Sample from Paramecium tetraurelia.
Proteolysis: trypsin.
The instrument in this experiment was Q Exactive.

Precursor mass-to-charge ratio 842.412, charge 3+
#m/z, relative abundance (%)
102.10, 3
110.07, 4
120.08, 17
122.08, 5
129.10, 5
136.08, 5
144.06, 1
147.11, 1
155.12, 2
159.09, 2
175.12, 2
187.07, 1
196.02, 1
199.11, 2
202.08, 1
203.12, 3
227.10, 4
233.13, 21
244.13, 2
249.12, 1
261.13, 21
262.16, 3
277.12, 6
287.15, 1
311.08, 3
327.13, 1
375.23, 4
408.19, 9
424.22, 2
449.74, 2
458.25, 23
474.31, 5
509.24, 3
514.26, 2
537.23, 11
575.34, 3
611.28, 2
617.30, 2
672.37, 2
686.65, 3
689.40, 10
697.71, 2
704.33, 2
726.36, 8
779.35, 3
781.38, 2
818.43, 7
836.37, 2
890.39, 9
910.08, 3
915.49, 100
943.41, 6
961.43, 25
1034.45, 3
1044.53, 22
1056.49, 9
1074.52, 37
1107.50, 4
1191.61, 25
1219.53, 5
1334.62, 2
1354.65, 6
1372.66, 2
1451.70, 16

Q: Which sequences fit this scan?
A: KDMIESGEALPYFEPENTVISR, 0.99

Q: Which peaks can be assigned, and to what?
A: 120.08 (immonium F) | 136.08 (immonium Y) | 175.12 (y1) | 187.07 (internal-GE) | 227.10 (b2-NH3) | 233.13 (internal-PY-CO) | 244.13 (b2) | 249.12 (internal-FE-CO) | 261.13 (internal-PY) | 277.12 (internal-FE) | 375.23 (y3) | 408.19 (internal-PYF) | 449.74 (y8-NH3^2) | 458.25 (y8^2) | 474.31 (y4) | 514.26 (y9-NH3^2) | 537.23 (internal-PYFE) | 575.34 (y5) | 617.30 (b5) | 672.37 (y6-NH3) | 689.40 (y6) | 704.33 (b6) | 726.36 (y12^2) | 818.43 (y7) | 890.39 (b8) | 915.49 (y8) | 943.41 (b9-H2O) | 961.43 (b9) | 1044.53 (y9) | 1056.49 (b10-H2O) | 1074.52 (b10) | 1191.61 (y10) | 1334.62 (b12) | 1354.65 (y11) | 1451.70 (y12)

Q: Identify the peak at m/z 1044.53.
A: The m/z 1044.53 peak is y9, meaning the last 9 residues (EPENTVISR), charge 1+.

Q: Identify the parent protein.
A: leucine--tRNA ligase (GSPATT00004878001, A0BIY8), residues 450 to 471.